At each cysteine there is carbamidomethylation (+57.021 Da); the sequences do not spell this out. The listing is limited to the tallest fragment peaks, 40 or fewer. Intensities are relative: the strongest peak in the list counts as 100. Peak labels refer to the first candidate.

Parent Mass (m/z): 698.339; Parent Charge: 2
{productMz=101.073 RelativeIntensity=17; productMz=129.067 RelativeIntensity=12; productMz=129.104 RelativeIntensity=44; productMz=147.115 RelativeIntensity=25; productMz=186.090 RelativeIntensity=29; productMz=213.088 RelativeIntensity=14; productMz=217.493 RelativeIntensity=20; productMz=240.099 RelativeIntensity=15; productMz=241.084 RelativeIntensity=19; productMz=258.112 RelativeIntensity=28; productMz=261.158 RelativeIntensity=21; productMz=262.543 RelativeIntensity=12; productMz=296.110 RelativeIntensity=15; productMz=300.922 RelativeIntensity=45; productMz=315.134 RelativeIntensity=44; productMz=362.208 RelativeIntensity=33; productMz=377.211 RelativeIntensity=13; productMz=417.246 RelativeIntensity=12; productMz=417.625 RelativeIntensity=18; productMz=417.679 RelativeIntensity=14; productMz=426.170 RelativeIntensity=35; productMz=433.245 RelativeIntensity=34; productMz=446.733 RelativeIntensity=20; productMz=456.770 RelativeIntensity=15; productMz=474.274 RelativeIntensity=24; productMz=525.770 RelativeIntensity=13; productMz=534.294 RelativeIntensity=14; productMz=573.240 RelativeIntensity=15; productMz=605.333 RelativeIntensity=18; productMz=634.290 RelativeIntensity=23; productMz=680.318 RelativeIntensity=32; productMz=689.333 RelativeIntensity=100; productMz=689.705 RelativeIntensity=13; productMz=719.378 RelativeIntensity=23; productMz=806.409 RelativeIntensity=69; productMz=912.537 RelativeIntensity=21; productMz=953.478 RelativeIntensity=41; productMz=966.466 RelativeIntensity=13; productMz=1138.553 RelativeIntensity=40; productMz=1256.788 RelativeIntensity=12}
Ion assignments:
mz,ion
147.115,y1
261.158,y2
362.208,y3
433.245,y4
534.294,y5
605.333,y6
719.378,y7
806.409,y8
953.478,y9
1138.553,y11
258.112,b2
315.134,b3
129.104,y1-H2O
240.099,b2-H2O
241.084,b2-NH3
426.170,b4-NH3
573.240,b5-NH3
101.073,a1
689.333,precursor-H2O++
186.090,internal GQ
Peptide: QEGQFSNATATNK (99%)
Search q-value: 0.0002; Protein's organism: Carnobacterium maltaromaticum; Residues the ladder does not order: Q1-E2

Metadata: Sample details: material: bacterial cells; medium: meat simulation medium; time: exponential growth phase. Protease used: trypsin. Acquisition: HCD on Q Exactive HF-X.